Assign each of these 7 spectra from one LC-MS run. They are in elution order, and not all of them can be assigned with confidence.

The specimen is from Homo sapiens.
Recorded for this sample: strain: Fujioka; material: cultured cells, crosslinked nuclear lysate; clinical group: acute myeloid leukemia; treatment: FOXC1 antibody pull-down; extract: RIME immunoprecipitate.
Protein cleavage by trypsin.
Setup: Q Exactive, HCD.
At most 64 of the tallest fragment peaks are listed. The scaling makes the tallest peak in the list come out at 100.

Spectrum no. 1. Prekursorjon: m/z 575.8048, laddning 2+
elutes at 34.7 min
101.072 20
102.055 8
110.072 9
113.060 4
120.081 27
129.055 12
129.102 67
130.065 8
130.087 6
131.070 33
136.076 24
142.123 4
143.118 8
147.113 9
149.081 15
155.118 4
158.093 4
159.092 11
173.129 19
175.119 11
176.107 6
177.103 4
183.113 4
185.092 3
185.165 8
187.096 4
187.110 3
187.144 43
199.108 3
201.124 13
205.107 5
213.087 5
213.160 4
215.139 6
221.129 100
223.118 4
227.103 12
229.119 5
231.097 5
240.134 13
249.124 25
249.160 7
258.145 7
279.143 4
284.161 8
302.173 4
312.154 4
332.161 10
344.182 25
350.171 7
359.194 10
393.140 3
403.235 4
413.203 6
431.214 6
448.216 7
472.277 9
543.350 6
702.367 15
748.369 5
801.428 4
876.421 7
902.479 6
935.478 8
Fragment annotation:
m/z 221.13: a2
m/z 120.08: imm. F
m/z 344.18: y3
m/z 249.12: b2
m/z 702.37: y6
m/z 332.16: b3-H2O
m/z 359.19: TEK internal
m/z 472.28: y4
m/z 284.16: TVT-H2O internal
m/z 102.06: imm. E
m/z 350.17: b3
m/z 431.21: TVTE internal
m/z 902.48: y8
m/z 229.12: y2-H2O
m/z 801.43: y7
m/z 302.17: TVT internal
Candidate peptides:
- TFTVTEKPEV (99%)
Precursor neutral mass: 1149.595 Da

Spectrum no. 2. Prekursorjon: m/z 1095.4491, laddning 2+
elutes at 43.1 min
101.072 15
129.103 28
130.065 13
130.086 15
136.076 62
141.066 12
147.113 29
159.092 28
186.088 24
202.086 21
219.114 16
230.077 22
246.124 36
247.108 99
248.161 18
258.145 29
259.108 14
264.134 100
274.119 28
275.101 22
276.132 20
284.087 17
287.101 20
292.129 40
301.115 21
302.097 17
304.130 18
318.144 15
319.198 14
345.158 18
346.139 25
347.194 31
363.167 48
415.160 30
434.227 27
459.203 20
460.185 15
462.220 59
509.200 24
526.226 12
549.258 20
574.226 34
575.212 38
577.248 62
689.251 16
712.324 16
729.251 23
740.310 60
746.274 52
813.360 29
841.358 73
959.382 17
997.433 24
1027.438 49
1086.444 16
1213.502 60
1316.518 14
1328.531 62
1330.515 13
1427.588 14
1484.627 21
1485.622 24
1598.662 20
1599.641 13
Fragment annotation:
m/z 264.13: a2
m/z 841.36: y7
m/z 1328.53: y11
m/z 577.25: y5
m/z 136.08: imm. Y
m/z 740.31: y6
m/z 1213.50: y10
m/z 462.22: y4
m/z 746.27: b7-NH3
m/z 1027.44: y8
m/z 363.17: b3
m/z 292.13: b2
m/z 575.21: b5-NH3
m/z 574.23: b5-H2O
m/z 347.19: y3
m/z 415.16: ANDN internal
m/z 258.15: y2-H2O
m/z 147.11: y1
m/z 129.10: y1-H2O
m/z 274.12: b2-H2O
m/z 159.09: imm. W
m/z 346.14: b3-NH3
m/z 186.09: AN internal
m/z 1485.62: y13 13C
m/z 230.08: ND internal
m/z 275.10: b2-NH3
m/z 1484.63: y13
m/z 301.12: AND internal
m/z 459.20: b4-H2O
m/z 1598.66: y14
m/z 287.10: DNG internal
m/z 345.16: b3-H2O
m/z 284.09: DGE-H2O internal
m/z 302.10: DGE internal
m/z 959.38: b9-H2O
m/z 1086.44: p-H2O^2
m/z 689.25: b6-NH3
m/z 101.07: a1
m/z 130.09: y1-NH3
m/z 460.19: b4-NH3
m/z 1427.59: y12
Candidate peptides:
- QYANDNGVDGEWTYDDAT[Formyl]K (60%)
Precursor neutral mass: 2188.884 Da

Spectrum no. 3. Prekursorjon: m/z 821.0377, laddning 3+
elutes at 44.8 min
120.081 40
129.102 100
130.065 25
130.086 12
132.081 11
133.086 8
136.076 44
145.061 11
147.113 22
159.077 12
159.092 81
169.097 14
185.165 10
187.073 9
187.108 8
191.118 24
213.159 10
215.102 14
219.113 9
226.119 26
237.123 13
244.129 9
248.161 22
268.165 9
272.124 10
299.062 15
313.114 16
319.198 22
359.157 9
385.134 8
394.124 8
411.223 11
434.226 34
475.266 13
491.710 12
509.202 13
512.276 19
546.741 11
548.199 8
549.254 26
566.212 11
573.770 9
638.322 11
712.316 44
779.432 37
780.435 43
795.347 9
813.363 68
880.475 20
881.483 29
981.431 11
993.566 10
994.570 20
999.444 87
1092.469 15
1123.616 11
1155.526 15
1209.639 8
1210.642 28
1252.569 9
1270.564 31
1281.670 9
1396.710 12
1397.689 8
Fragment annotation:
m/z 129.10: y1-H2O
m/z 999.44: y8
m/z 159.09: imm. W
m/z 813.36: y7
m/z 136.08: imm. Y
m/z 712.32: y6
m/z 120.08: imm. F
m/z 434.23: y4
m/z 1270.56: y11
m/z 549.25: y5
m/z 191.12: a2
m/z 147.11: y1
m/z 319.20: y3
m/z 248.16: y2
m/z 1155.53: y10
m/z 1092.47: b10
m/z 215.10: VD internal
m/z 475.27: b4
m/z 130.09: y1-NH3
m/z 491.71: y8-NH3^2
m/z 159.08: DA-CO internal
m/z 981.43: y8-H2O
m/z 546.74: b10^2
m/z 272.12: GVD internal
m/z 219.11: b2
m/z 187.07: DA internal
m/z 795.35: y7-H2O
m/z 394.12: YDD internal
m/z 187.11: VD-CO internal
Candidate peptides:
- AFKQYAN[Ammonia-loss]DNGVDGVWTYDDATK (35%)
- AFKQYANDN[Ammonia-loss]GVDGVWTYDDATK (35%)
Precursor neutral mass: 2460.091 Da

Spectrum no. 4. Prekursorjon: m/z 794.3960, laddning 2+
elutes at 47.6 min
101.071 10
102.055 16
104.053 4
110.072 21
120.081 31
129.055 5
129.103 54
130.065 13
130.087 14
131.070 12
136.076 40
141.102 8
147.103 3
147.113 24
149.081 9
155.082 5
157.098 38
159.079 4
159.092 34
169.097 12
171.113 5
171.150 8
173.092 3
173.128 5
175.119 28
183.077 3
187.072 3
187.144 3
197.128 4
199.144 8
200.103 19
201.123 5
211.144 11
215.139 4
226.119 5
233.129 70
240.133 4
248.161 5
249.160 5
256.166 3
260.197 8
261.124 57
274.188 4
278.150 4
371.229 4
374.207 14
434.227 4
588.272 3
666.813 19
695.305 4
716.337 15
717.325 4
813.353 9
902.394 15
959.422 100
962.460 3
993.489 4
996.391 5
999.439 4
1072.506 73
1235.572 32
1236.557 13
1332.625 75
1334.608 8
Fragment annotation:
m/z 959.42: y8
m/z 1332.63: y11
m/z 1072.51: y9
m/z 233.13: PY-CO internal
m/z 261.12: PY internal
m/z 129.10: a2
m/z 136.08: imm. Y
m/z 157.10: b2
m/z 1235.57: y10
m/z 175.12: y1
m/z 666.81: y11^2
m/z 102.06: imm. E
m/z 902.39: y7
m/z 716.34: y5
m/z 374.21: PYL internal
m/z 101.07: imm. Q
m/z 199.14: VV internal
m/z 171.15: VV-CO internal
m/z 171.11: LG internal
m/z 197.13: VP internal
m/z 256.17: b3
m/z 187.07: GE internal
Candidate peptides:
- GVVPYLGGEQSYYR (99%)
Precursor neutral mass: 1586.777 Da

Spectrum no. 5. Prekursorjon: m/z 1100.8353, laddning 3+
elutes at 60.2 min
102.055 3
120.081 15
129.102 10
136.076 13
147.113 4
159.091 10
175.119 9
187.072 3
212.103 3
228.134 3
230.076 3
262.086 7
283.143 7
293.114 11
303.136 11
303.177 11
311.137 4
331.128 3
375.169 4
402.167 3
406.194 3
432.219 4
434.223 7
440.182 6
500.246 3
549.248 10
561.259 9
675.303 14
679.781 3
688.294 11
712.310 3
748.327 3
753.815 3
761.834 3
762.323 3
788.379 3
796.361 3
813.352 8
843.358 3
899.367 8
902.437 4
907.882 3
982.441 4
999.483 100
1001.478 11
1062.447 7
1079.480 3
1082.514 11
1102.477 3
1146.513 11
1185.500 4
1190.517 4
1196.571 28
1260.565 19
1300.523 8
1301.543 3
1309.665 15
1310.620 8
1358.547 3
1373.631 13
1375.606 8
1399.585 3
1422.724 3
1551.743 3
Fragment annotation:
m/z 999.48: y8
m/z 1196.57: y10-CH4SO
m/z 1260.57: y10
m/z 120.08: imm. F
m/z 675.30: y5
m/z 1373.63: y11
m/z 136.08: imm. Y
m/z 1146.51: y9
m/z 293.11: YE internal
m/z 1082.51: y9-CH4SO
m/z 688.29: b12^2
m/z 303.18: y2
m/z 175.12: y1
m/z 561.26: y4
m/z 1375.61: b12
m/z 899.37: b15-NH3^2
m/z 1062.45: b9
m/z 283.14: FY-CO internal
m/z 262.09: NM[Oxidation] internal
m/z 440.18: FYE internal
m/z 982.44: y8-NH3
m/z 902.44: y7
m/z 432.22: y3
m/z 375.17: LNM[Oxidation] internal
m/z 1190.52: b10
m/z 311.14: FY internal
m/z 907.88: b15^2
m/z 1422.72: y12-CH4SO
m/z 212.10: PN internal
m/z 843.36: b14^2
m/z 1358.55: b12-NH3
m/z 228.13: LN internal
m/z 406.19: YEI internal
m/z 230.08: DN internal
m/z 761.83: b13^2
m/z 679.78: b12-NH3^2
m/z 102.06: imm. E
m/z 788.38: y6
m/z 500.25: y8^2
m/z 187.07: b2
Candidate peptides:
- ADNNFN[Deamidated]KEQQNAFYEILNM[Oxidation]PNLNEEQR (30%)
- ADNN[Deamidated]FNKEQQNAFYEILNM[Oxidation]PNLNEEQR (30%)
- ADN[Deamidated]NFNKEQQNAFYEILNM[Oxidation]PNLNEEQR (30%)
- ADNNFNKEQ[Deamidated]QNAFYEILNM[Oxidation]PNLNEEQR (5%)
Precursor neutral mass: 3299.484 Da

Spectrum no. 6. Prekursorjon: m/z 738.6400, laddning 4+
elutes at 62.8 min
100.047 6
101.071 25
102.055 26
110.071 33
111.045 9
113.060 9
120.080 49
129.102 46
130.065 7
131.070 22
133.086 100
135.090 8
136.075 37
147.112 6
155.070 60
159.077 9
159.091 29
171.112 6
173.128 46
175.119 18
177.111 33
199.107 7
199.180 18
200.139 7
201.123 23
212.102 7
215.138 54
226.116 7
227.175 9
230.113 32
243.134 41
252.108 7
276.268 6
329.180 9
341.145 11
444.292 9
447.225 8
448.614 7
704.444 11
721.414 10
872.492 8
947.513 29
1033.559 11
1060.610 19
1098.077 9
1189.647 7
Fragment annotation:
m/z 215.14: a2
m/z 120.08: imm. F
m/z 243.13: b2
m/z 110.07: imm. H
m/z 159.09: imm. W
m/z 102.06: imm. E
m/z 101.07: imm. Q
m/z 1060.61: y9
m/z 175.12: y1
m/z 1033.56: y18^2
m/z 704.44: y6
m/z 444.29: y4
m/z 1098.08: y19^2
m/z 329.18: TQV internal
m/z 872.49: y15^2
m/z 1189.65: y10
Candidate peptides:
- LETQVWEAHNPLTDKQ[Deamidated]IDQFLVVAR (50%)
- LETQVWEAHN[Deamidated]PLTDKQIDQFLVVAR (30%)
Precursor neutral mass: 2950.531 Da

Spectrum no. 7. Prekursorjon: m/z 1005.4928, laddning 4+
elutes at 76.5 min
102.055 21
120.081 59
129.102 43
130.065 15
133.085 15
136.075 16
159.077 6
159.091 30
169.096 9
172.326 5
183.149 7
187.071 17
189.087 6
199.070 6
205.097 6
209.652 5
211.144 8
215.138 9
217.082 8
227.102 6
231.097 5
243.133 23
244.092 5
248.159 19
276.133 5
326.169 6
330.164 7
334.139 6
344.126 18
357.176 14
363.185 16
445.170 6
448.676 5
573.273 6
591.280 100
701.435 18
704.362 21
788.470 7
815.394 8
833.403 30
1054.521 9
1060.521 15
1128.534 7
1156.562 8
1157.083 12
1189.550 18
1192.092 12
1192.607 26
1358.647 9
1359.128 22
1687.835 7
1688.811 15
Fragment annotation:
m/z 591.28: y5
m/z 120.08: imm. F
m/z 129.10: y1-H2O
m/z 833.40: y7
m/z 243.13: EI internal
m/z 102.06: imm. E
m/z 704.36: y6
m/z 248.16: y2
m/z 344.13: PMD internal
m/z 701.44: b7
m/z 1189.55: y10
m/z 187.07: GE internal
m/z 136.08: imm. Y
m/z 363.19: y3
m/z 1688.81: y15-H2O
m/z 1060.52: y9
m/z 357.18: IEN internal
m/z 1192.09: b22^2
m/z 1054.52: b19^2
m/z 1358.65: b25^2
m/z 215.14: EI-CO internal
m/z 1156.56: b21^2
m/z 815.39: y21^3
m/z 211.14: b2-NH3
m/z 217.08: DT internal
m/z 1687.84: b16
m/z 788.47: b8
m/z 199.07: DT-H2O internal
m/z 334.14: FGE internal
m/z 573.27: y5-H2O
m/z 159.08: GE-CO internal
m/z 189.09: TS internal
m/z 445.17: PMDT internal
m/z 205.10: FG internal
m/z 244.09: EN internal
m/z 276.13: FGA internal
Candidate peptides:
- KVFVGGLSPDTSEEQIKEYFGAFGEIENIELPMDTK via the M+1 peak (70%)
- KVFVGGLSPDTSEEQIKEYFGAFGEIEN[Deamidated]IELPMDTK (10%)
Precursor neutral mass: 4017.942 Da (M+1 peak)